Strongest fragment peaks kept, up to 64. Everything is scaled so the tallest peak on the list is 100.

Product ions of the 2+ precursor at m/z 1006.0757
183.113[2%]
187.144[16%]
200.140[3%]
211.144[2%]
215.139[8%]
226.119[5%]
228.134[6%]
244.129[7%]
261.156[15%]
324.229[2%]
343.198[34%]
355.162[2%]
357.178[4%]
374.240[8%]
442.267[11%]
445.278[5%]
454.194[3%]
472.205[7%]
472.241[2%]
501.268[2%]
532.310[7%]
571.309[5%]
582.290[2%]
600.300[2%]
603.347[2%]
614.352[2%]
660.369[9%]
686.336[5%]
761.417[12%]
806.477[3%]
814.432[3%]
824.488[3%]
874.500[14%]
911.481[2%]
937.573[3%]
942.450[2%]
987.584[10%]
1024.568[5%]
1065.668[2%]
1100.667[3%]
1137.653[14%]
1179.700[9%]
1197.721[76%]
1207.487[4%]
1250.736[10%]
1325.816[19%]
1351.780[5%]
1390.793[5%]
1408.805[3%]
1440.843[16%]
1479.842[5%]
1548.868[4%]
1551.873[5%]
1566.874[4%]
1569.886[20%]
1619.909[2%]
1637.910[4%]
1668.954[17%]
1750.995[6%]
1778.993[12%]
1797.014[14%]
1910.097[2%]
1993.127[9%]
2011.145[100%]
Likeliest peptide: TIQVEDKPIILTGASAINK 99%
Formula: C89H155N23O29 | Precursor mass error: +0.4 ppm | Intensity explained: 92% | Backbone bonds with an ion: 17 of 18 | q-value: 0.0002 | Protein: Acetyl-CoA carboxylase, mitochondrial (HFA1, P32874) | Residues: 1791-1809 | Taxon: Saccharomyces cerevisiae | Order taken from the database: N18-K19
Fragment matches: 187.144 = a2, 200.140 = int(QV-CO), 211.144 = int(PI), 215.139 = b2, 228.134 = int(QV), 244.129 = y2-NH3, 261.156 = y2, 324.229 = int(PII), 343.198 = b3, 357.178 = int(QVE), 374.240 = y3, 442.267 = b4, 445.278 = y4, 472.205 = int(QVED), 472.241 = int(VEDK), 532.310 = y5, 571.309 = b5, 603.347 = y6, 660.369 = y7, 686.336 = b6, 761.417 = y8, 814.432 = b7, 874.500 = y9, 911.481 = b8, 987.584 = y10, 1024.568 = b9, 1100.667 = y11, 1137.653 = b10, 1179.700 = y12-H2O, 1197.721 = y12, 1250.736 = b11, 1325.816 = y13, 1351.780 = b12, 1390.793 = b13-H2O, 1408.805 = b13, 1440.843 = y14, 1479.842 = b14, 1548.868 = b15-H2O, 1551.873 = y15-H2O, 1566.874 = b15, 1569.886 = y15, 1619.909 = b16-H2O, 1637.910 = b16, 1668.954 = y16, 1750.995 = b17, 1778.993 = y17-H2O, 1797.014 = y17, 1910.097 = y18, 2011.145 = prec

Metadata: Material from Saccharomyces cerevisiae was analysed. Sample conditions: material: affinity pull-down eluate. Digestion: trypsin. MS used: Orbitrap Fusion Lumos. The peak lists were processed by MaxQuant, which moves fragments of known charge to their 1+ m/z.